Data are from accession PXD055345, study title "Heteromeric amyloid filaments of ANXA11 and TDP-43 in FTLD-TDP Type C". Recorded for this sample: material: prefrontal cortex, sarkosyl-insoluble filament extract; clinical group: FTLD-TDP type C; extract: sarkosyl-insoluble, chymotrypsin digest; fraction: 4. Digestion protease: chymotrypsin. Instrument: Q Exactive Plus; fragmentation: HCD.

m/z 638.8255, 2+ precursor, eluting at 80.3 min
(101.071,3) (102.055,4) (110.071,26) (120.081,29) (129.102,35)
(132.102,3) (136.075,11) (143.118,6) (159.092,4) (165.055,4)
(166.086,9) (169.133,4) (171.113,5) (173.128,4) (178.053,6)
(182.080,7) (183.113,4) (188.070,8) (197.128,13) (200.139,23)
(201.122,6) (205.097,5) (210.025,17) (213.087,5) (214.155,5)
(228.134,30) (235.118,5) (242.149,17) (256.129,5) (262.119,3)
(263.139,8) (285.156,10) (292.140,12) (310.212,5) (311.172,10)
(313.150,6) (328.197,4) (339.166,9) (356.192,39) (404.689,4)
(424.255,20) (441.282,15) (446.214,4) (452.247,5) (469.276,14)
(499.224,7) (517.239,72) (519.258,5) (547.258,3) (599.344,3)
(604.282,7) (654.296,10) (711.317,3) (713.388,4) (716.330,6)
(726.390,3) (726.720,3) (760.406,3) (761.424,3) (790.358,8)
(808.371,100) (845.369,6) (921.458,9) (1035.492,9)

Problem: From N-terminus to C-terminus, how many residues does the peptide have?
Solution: Residues: 13.

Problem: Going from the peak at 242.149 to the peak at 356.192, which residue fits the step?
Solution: The difference is 114.043, which corresponds to asparagine (N), residue mass 114.043.

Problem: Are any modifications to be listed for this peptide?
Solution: None to report.

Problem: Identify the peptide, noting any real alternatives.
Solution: {"AGINIPGHPGTGW": "99%"}

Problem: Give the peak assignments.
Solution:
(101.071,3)[a2+] (102.055,4)[n/a] (110.071,26)[H immonium] (120.081,29)[n/a] (129.102,35)[n/a]
(132.102,3)[n/a] (136.075,11)[n/a] (143.118,6)[GI-CO internal] (159.092,4)[W immonium] (165.055,4)[n/a]
(166.086,9)[n/a] (169.133,4)[n/a] (171.113,5)[GI internal] (173.128,4)[n/a] (178.053,6)[n/a]
(182.080,7)[n/a] (183.113,4)[n/a] (188.070,8)[n/a] (197.128,13)[n/a] (200.139,23)[IN-CO internal]
(201.122,6)[n/a] (205.097,5)[y1+] (210.025,17)[n/a] (213.087,5)[n/a] (214.155,5)[a3+]
(228.134,30)[IN internal] (235.118,5)[HP internal] (242.149,17)[b3+] (256.129,5)[PGT internal] (262.119,3)[y2+]
(263.139,8)[n/a] (285.156,10)[GIN internal] (292.140,12)[PGH internal] (310.212,5)[n/a] (311.172,10)[n/a]
(313.150,6)[PGTG internal] (328.197,4)[a4+] (339.166,9)[b4-NH3+] (356.192,39)[b4+] (404.689,4)[y8++]
(424.255,20)[n/a] (441.282,15)[a5+] (446.214,4)[PGHPG internal] (452.247,5)[b5-NH3+] (469.276,14)[b5+]
(499.224,7)[y5-H2O+] (517.239,72)[y5+] (519.258,5)[n/a] (547.258,3)[PGHPGT internal] (599.344,3)[n/a]
(604.282,7)[n/a] (654.296,10)[y6+] (711.317,3)[y7+] (713.388,4)[n/a] (716.330,6)[n/a]
(726.390,3)[n/a] (726.720,3)[n/a] (760.406,3)[b8+] (761.424,3)[n/a] (790.358,8)[y8-H2O+]
(808.371,100)[y8+] (845.369,6)[n/a] (921.458,9)[y9+] (1035.492,9)[y10+]

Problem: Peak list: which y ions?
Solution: y1, y2, y5, y6, y7, y8, y9 and y10.

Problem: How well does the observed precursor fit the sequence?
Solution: Theoretical m/z 638.8253; mass error +0.3 ppm.